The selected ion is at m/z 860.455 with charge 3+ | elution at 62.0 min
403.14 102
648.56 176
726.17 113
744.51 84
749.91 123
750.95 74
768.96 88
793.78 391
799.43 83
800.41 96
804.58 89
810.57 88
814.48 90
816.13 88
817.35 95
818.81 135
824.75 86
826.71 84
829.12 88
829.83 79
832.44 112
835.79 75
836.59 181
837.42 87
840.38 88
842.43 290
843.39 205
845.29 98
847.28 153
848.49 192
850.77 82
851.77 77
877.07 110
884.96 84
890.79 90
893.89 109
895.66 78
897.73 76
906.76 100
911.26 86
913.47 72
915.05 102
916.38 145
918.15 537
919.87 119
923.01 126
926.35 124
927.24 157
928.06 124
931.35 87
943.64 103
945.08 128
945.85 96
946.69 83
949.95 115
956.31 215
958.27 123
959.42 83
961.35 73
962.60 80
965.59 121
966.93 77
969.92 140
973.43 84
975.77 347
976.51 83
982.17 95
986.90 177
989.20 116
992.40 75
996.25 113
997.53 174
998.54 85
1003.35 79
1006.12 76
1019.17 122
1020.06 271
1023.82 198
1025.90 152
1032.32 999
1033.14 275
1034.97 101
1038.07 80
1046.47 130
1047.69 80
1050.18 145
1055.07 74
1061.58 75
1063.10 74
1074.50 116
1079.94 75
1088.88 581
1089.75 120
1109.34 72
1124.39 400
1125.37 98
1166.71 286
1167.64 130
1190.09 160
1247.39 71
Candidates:
1. AEMAIIDNLLKTVFGDNSTEKLR as its M+1 isotope, probability 0.30
2. AEMAIIDN[Deamidated]LLKTVFGDNSTEKLR, probability 0.25
3. AEMAIIDNLLKTVFGDN[Deamidated]STEKLR, probability 0.20
Measured neutral mass: 2578.343 Da (M+1 peak)
Fragment ions (top candidate):
b4	403.14
b7	744.51
y21³⁺	793.78
y14²⁺	804.58
b8-H2O	840.38
y7	847.28
y16²⁺	918.15
y8	962.60
y17²⁺	975.77
y18²⁺	1032.32
y19²⁺	1088.88
y20²⁺	1124.39
y10	1166.71
y10 isotope	1167.64

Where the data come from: Organisms in this study: Mesomycoplasma hyopneumoniae J and Mesomycoplasma hyopneumoniae 7448. Proteins were cut into peptides with trypsin. Instrument: LTQ Orbitrap Elite (fragmentation by CID). Fragment masses are of low resolution, good to about 0.5 m/z.